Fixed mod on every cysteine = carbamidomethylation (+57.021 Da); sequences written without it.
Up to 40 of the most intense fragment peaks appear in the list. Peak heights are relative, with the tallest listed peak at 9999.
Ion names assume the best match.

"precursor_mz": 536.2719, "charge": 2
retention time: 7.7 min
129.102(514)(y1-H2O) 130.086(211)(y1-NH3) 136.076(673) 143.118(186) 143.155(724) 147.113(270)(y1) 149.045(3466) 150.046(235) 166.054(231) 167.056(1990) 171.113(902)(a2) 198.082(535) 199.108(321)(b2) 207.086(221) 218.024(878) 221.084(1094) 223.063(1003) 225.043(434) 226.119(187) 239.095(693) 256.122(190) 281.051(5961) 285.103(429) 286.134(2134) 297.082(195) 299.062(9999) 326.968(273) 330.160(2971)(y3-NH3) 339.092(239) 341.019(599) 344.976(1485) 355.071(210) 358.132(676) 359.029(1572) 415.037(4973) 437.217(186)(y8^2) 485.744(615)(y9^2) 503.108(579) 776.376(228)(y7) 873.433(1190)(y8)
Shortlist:
1) TPPTAEQAEK [highly likely, 90%]
PTMs: none | Molecular formula: C45H74N12O18 | Calculated monoisotopic mass: 1070.5244 Da | Cleavages seen: 4 of 9 | Neutral mass: 1070.529 Da | Order not fixed by the main ion series: T4-E9

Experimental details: Peptides were generated by digestion with trypsin. MS instrument: Orbitrap Exploris 240 | fragmentation: HCD.